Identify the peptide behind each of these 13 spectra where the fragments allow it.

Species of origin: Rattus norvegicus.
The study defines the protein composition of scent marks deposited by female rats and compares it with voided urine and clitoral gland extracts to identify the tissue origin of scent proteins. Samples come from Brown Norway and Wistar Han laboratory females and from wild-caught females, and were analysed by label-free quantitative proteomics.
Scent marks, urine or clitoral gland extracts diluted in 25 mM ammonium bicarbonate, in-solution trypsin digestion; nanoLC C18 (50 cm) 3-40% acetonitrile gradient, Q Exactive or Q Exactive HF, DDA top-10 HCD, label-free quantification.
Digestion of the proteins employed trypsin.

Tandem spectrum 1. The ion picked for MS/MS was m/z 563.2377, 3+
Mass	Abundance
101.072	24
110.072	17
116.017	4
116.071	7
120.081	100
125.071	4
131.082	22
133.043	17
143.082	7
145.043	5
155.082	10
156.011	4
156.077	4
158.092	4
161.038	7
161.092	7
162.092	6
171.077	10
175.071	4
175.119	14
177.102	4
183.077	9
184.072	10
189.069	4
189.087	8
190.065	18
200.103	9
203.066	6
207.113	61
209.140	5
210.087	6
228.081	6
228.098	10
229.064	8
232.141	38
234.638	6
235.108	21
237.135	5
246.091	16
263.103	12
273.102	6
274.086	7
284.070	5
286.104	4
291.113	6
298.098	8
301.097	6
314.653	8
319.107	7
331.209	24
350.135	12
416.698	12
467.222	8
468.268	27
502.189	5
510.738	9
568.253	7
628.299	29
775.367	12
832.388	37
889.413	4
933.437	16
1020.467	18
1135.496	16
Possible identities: {"(cam)-C(cam)TSFDSTGFC(cam)HVGR": "fair"}
Identified fragments: 175.119: y1, 232.141: y2, 331.209: y3, 468.268: y4, 234.638: y4++, 628.299: y5, 314.653: y5++, 775.367: y6, 832.388: y7, 416.698: y7++, 933.437: y8, 467.222: y8++, 1020.467: y9, 510.738: y9++, 1135.496: y10, 568.253: y10++, 319.107: b2, 158.092: y1-NH3, 301.097: b2-H2O, 190.065: a1, 291.113: a2, 161.092: internal TS-CO, 171.077: internal TS-H2O, 175.071: internal DS-CO, 189.087: internal TS, 203.066: internal DS, 207.113: internal SF-CO, 209.140: internal HV-CO, 235.108: internal SF, 237.135: internal HV, 263.103: internal FD, 298.098: internal C(cam)H, 350.135: internal SFD, 502.189: internal GFC(cam)H, 110.072: immonium H, 120.081: immonium F, 133.043: immonium C(cam)

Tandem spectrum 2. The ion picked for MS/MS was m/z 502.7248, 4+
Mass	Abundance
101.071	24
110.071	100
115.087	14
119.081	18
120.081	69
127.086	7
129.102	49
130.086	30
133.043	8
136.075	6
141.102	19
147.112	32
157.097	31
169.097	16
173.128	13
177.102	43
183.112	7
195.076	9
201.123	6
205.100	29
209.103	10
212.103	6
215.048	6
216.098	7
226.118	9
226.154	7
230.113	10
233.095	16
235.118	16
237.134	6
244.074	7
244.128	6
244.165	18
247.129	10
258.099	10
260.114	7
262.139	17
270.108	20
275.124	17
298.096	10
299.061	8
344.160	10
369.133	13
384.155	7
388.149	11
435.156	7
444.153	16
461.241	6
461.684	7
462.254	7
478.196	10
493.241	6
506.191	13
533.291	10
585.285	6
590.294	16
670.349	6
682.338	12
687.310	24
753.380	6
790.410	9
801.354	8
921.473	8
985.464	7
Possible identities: {"AC(cam)HHPGDFTPAM(ox)HASLDK": "firm"}
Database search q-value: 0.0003
Peptide ends: one end was not made by the enzyme
Identified fragments: 147.112: y1, 262.139: y2, 462.254: y4, 533.291: y5, 670.349: y6, 493.241: y9++, 369.133: b3, 506.191: b4, 388.149: b7++, 461.684: b8++, 129.102: y1-H2O, 130.086: y1-NH3, 244.128: y2-H2O, 921.473: y9-CH4SO, 461.241: y9-CH4SO++, 478.196: a4, 270.108: internal PGD, 435.156: internal C(cam)HH, 110.071: immonium H, 120.081: immonium F, 133.043: immonium C(cam)

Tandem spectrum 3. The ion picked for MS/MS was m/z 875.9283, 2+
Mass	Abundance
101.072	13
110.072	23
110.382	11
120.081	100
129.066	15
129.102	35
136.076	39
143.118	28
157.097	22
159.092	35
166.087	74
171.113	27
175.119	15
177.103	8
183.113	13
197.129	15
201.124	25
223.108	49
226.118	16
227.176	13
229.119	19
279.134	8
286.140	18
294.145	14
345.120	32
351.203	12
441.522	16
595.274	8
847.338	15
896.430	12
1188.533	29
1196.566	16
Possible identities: {"VADYM(ox)NHLIDIGVAGF": "good"}
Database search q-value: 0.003
Peptide ends: one end was not made by the enzyme
Identified fragments: 166.087: y1, 223.108: y2, 294.145: y3, 171.113: b2, 286.140: b3, 847.338: b7, 1188.533: b10, 896.430: b8-CH4SO, 143.118: a2, 101.072: internal AG-CO, 129.066: internal AG, 129.102: internal GV-CO, 157.097: internal GV, 201.124: internal ID-CO, 227.176: internal LI, 229.119: internal ID, 110.072: immonium H, 120.081: immonium F, 136.076: immonium Y

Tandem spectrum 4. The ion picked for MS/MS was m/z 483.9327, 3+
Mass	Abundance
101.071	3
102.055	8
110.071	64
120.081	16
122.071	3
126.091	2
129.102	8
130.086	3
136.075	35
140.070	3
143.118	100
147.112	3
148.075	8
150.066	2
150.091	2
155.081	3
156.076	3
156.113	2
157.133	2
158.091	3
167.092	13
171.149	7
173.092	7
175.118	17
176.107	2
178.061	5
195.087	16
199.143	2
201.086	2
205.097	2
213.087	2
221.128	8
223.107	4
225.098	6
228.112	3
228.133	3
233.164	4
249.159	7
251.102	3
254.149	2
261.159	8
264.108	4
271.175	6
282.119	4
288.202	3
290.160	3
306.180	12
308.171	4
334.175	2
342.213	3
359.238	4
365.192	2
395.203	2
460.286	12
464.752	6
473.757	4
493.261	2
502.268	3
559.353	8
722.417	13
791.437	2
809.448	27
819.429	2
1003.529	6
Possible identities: {"(cam)-LYLGHSYVTAIR": "fair"}
Identified fragments: 175.118: y1, 288.202: y2, 359.238: y3, 460.286: y4, 559.353: y5, 722.417: y6, 809.448: y7, 473.757: y8++, 1003.529: y9, 502.268: y9++, 334.175: b2, 158.091: y1-NH3, 271.175: y2-NH3, 342.213: y3-NH3, 791.437: y7-H2O, 464.752: y8-H2O++, 493.261: y9-H2O++, 143.118: a1, 306.180: a2, 155.081: internal TA-H2O, 167.092: internal GH-CO, 173.092: internal TA, 195.087: internal GH, 223.107: internal SY-CO, 225.098: internal HS, 251.102: internal SY, 264.108: internal GHS-H2O, 282.119: internal GHS, 308.171: internal LGH, 395.203: internal LGHS, 110.071: immonium H, 136.075: immonium Y

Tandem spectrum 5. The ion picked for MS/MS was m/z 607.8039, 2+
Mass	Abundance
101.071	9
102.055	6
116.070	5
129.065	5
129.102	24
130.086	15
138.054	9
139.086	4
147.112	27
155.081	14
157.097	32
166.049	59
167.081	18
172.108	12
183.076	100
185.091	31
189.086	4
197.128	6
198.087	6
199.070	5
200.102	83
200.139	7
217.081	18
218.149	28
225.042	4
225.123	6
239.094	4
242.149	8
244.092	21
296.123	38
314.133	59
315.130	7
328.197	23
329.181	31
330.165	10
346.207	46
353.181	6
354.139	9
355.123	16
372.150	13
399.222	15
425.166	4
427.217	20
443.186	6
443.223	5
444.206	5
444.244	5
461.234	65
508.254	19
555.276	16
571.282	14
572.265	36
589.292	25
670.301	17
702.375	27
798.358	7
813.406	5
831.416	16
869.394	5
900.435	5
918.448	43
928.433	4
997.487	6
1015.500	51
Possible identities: {"AQPSEIQN(deam)QAK": "firm"}
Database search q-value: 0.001
Protein's organism: Rattus norvegicus
Identified fragments: 147.112: y1, 218.149: y2, 346.207: y3, 461.234: y4, 589.292: y5, 702.375: y6, 831.416: y7, 918.448: y8, 1015.500: y9, 508.254: y9++, 200.102: b2, 869.394: b8, 129.102: y1-H2O, 130.086: y1-NH3, 200.139: y2-H2O, 328.197: y3-H2O, 329.181: y3-NH3, 443.223: y4-H2O, 444.206: y4-NH3, 572.265: y5-NH3, 813.406: y7-H2O, 900.435: y8-H2O, 997.487: y9-H2O, 183.076: b2-NH3, 172.108: a2, 157.097: internal PS-CO, 167.081: internal PS-H2O, 185.091: internal PS, 189.086: internal SE-CO, 199.070: internal SE-H2O, 217.081: internal SE, 242.149: internal IQ, 244.092: internal QN(deam), 296.123: internal PSE-H2O, 314.133: internal PSE, 315.130: internal N(deam)QA, 330.165: internal SEI, 372.150: internal QN(deam)Q, 427.217: internal PSEI, 443.186: internal QN(deam)QA, 555.276: internal PSEIQ, 670.301: internal PSEIQN(deam), 101.071: immonium Q, 102.055: immonium E

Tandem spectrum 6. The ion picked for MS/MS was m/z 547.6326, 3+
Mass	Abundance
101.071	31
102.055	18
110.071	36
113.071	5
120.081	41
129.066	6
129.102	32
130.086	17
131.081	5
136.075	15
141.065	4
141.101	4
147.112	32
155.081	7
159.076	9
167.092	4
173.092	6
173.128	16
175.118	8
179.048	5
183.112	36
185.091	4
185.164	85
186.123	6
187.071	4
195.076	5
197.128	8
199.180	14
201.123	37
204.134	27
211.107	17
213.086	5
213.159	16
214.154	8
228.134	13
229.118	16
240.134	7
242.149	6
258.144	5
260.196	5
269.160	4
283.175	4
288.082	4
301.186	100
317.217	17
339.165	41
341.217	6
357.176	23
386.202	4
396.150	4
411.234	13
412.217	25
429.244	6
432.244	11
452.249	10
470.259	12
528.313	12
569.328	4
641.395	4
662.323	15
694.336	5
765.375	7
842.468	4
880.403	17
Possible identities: {"EVQLVETGGSLVQPGK": "firm"}
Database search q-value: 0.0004
Protein's organism: Rattus norvegicus
Peptide ends: one end was not made by the enzyme
Identified fragments: 147.112: y1, 204.134: y2, 301.186: y3, 429.244: y4, 528.313: y5, 641.395: y6, 842.468: y9, 229.118: b2, 357.176: b3, 470.259: b4, 569.328: b5, 129.102: y1-H2O, 130.086: y1-NH3, 186.123: y2-H2O, 283.175: y3-H2O, 411.234: y4-H2O, 412.217: y4-NH3, 211.107: b2-H2O, 339.165: b3-H2O, 452.249: b4-H2O, 102.055: a1, 201.123: a2, 131.081: internal TG-CO, 141.065: internal TG-H2O, 155.081: internal PG, 159.076: internal TG, 185.164: internal LV-CO, 213.159: internal LV, 214.154: internal QL-CO, 228.134: internal VQ, 240.134: internal GSL-H2O, 242.149: internal QL, 258.144: internal GSL, 341.217: internal VQL, 101.071: immonium Q

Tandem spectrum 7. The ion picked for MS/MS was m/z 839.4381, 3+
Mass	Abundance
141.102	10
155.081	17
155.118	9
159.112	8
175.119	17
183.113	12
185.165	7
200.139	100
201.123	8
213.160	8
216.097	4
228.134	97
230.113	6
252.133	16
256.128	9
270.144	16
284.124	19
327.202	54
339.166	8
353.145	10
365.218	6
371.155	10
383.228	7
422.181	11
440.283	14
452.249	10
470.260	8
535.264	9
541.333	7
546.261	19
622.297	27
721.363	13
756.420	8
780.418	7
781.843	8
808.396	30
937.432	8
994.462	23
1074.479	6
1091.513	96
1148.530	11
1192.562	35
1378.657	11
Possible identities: {"NIVLTQSPATLSVTPGESVSLSC(cam)R": "firm"}
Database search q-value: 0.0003
Protein's organism: Rattus norvegicus
Peptide ends: one end was not made by the enzyme
Identified fragments: 175.119: y1, 422.181: y3, 535.264: y4, 622.297: y5, 721.363: y6, 808.396: y7, 937.432: y8, 994.462: y9, 1091.513: y10, 546.261: y10++, 1192.562: y11, 1378.657: y13, 228.134: b2, 327.202: b3, 440.283: b4, 541.333: b5, 756.420: b7, 1074.479: y10-NH3, 200.139: a2, 155.081: internal PG, 183.113: internal LS-H2O, 185.165: internal IV-CO, 201.123: internal LS, 213.160: internal IV, 216.097: internal QS, 230.113: internal TQ, 252.133: internal PAT-H2O, 256.128: internal SPA, 270.144: internal PAT, 284.124: internal PGE, 371.155: internal PGES, 383.228: internal PATL, 470.260: internal PATLS

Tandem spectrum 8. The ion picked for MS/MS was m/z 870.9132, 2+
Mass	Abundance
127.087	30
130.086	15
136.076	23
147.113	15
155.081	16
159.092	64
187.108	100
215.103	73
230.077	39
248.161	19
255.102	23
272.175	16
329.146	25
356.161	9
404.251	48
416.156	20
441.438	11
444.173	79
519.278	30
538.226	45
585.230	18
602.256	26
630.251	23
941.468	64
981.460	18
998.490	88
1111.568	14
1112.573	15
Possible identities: {"DVNDWIGPPNNN(deam)GVTK": "firm"}
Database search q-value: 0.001
Identified fragments: 147.113: y1, 248.161: y2, 404.251: y4, 519.278: y5, 941.468: y9, 998.490: y10, 1111.568: y11, 215.103: b2, 329.146: b3, 444.173: b4, 630.251: b5, 130.086: y1-NH3, 981.460: y10-NH3, 187.108: a2, 602.256: a5, 127.087: internal GP-CO, 155.081: internal GP, 230.077: internal ND, 416.156: internal NDW, 538.226: internal PPNNN(deam), 159.092: immonium W, 1112.573: y11 isotope

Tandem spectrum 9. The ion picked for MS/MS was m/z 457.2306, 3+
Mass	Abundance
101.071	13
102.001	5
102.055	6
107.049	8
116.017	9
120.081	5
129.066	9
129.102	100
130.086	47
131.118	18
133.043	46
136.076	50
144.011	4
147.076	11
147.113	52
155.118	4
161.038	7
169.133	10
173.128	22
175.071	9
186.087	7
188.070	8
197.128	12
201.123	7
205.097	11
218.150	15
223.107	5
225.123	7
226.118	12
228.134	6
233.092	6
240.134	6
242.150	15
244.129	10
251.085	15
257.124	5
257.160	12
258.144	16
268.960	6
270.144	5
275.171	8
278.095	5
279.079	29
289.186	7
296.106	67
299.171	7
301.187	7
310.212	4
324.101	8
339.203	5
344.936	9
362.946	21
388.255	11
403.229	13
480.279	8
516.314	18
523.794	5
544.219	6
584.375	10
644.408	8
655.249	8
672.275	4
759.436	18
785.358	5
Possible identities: {"C(cam)YSSIDKLNAAK": "firm"}
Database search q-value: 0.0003
Protein's organism: Rattus norvegicus
Peptide ends: one end was not made by the enzyme
Identified fragments: 147.113: y1, 218.150: y2, 289.186: y3, 403.229: y4, 516.314: y5, 644.408: y6, 759.436: y7, 480.279: y9++, 523.794: y10++, 324.101: b2, 129.102: y1-H2O, 130.086: y1-NH3, 201.123: y2-NH3, 133.043: a1, 296.106: a2, 147.076: internal SS-CO, 175.071: internal SS, 186.087: internal NA, 228.134: internal LN, 244.129: internal DK, 257.124: internal NAA, 299.171: internal LNA, 136.076: immonium Y

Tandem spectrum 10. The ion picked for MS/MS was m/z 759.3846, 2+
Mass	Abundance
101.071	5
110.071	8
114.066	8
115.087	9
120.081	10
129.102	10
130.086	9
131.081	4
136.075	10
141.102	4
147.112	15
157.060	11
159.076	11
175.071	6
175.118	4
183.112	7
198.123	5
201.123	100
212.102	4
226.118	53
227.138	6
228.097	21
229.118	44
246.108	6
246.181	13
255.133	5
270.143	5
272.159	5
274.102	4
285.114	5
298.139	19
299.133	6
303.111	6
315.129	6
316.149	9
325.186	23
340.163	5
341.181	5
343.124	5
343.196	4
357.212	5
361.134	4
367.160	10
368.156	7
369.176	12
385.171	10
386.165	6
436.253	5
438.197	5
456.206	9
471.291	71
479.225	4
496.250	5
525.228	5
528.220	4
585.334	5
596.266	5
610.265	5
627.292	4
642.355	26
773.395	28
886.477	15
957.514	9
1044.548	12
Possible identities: {"DLSSASAIMGNPQVK": "firm"}
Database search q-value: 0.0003
Protein's organism: Rattus norvegicus
Peptide ends: one end was not made by the enzyme
Identified fragments: 147.112: y1, 246.181: y2, 471.291: y4, 585.334: y5, 642.355: y6, 773.395: y7, 886.477: y8, 957.514: y9, 1044.548: y10, 229.118: b2, 316.149: b3, 129.102: y1-H2O, 130.086: y1-NH3, 357.212: y3-NH3, 298.139: b3-H2O, 385.171: b4-H2O, 456.206: b5-H2O, 201.123: a2, 131.081: internal SA-CO, 157.060: internal SS-H2O, 159.076: internal SA, 175.071: internal SS, 198.123: internal PQ-CO, 212.102: internal NP, 226.118: internal PQ, 228.097: internal SSA-H2O, 246.108: internal SSA, 272.159: internal SAI, 303.111: internal MGN, 325.186: internal PQV, 340.163: internal NPQ, 343.196: internal ASAI, 101.071: immonium Q

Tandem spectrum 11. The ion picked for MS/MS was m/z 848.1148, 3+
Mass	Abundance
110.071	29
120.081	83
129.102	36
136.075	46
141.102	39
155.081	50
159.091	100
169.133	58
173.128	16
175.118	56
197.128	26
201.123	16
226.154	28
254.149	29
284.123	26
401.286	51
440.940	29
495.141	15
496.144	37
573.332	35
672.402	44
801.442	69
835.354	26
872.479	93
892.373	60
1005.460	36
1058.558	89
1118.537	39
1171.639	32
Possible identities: {"GPDEEH(cam)LGILGPVIWAEVGDIIR": "speculative", "GPDEE(cam)HLGILGPVIWAEVGDIIR": "speculative", "GPDE(cam)EHLGILGPVIWAEVGDIIR": "speculative", "GPD(cam)EEHLGILGPVIWAEVGDIIR": "speculative"}
Identified fragments (top candidate): 175.118: y1, 401.286: y3, 573.332: y5, 672.402: y6, 801.442: y7, 872.479: y8, 1058.558: y9, 1171.639: y10, 155.081: b2, 835.354: b7, 892.373: b8, 1005.460: b9, 1118.537: b10, 169.133: internal PV-CO, 197.128: internal PV, 254.149: internal GPV, 110.071: immonium H, 159.091: immonium W

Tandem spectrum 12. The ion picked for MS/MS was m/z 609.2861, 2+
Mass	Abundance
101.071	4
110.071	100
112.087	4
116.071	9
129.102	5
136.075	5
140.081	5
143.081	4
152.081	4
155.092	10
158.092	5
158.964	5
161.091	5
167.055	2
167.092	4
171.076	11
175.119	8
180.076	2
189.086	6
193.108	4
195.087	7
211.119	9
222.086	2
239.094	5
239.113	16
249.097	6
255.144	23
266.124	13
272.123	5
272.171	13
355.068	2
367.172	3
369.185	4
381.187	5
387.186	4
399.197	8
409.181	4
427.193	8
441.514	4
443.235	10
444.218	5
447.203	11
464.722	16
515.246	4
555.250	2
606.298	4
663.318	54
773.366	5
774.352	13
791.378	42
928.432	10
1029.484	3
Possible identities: {"STTHQGYGNPR": "firm"}
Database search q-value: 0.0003
Peptide ends: one end was not made by the enzyme
Identified fragments: 175.119: y1, 272.171: y2, 443.235: y4, 606.298: y5, 663.318: y6, 791.378: y7, 928.432: y8, 464.722: y8++, 1029.484: y9, 515.246: y9++, 189.086: b2, 427.193: b4, 555.250: b5, 158.092: y1-NH3, 255.144: y2-NH3, 369.185: y3-NH3, 774.352: y7-NH3, 171.076: b2-H2O, 272.123: b3-H2O, 409.181: b4-H2O, 161.091: a2, 399.197: a4, 211.119: internal TH-CO, 239.113: internal TH, 266.124: internal HQ, 367.172: internal THQ, 101.071: immonium Q, 110.071: immonium H, 112.087: immonium R-NH3, 136.075: immonium Y

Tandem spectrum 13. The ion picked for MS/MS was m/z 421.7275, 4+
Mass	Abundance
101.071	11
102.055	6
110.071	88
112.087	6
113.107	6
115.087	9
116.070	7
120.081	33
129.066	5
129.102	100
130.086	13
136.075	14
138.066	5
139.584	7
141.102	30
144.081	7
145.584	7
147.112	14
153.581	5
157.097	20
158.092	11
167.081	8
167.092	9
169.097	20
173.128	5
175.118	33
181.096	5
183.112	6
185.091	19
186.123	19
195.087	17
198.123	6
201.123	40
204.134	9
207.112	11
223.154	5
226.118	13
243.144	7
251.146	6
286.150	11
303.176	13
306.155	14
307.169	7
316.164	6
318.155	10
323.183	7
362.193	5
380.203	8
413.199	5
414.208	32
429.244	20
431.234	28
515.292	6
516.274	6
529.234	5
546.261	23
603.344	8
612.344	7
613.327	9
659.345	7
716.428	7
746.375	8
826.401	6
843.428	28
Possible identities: {"(cam)-KGHVSFKPSLDQQR": "fair", "KGH(cam)VSFKPSLDQQR": "speculative"}
Protein's organism: Rattus norvegicus
Identified fragments (top candidate): 175.118: y1, 303.176: y2, 431.234: y3, 546.261: y4, 659.345: y5, 746.375: y6, 843.428: y7, 186.123: b1, 243.144: b2, 380.203: b3, 158.092: y1-NH3, 286.150: y2-NH3, 414.208: y3-NH3, 529.234: y4-NH3, 826.401: y7-NH3, 226.118: b2-NH3, 362.193: b3-H2O, 157.097: internal PS-CO, 167.081: internal PS-H2O, 167.092: internal GH-CO, 173.128: internal SL-CO, 183.112: internal SL-H2O, 185.091: internal PS, 195.087: internal GH, 201.123: internal SL, 413.199: internal PSLD, 101.071: immonium Q, 110.071: immonium H, 112.087: immonium R-NH3, 120.081: immonium F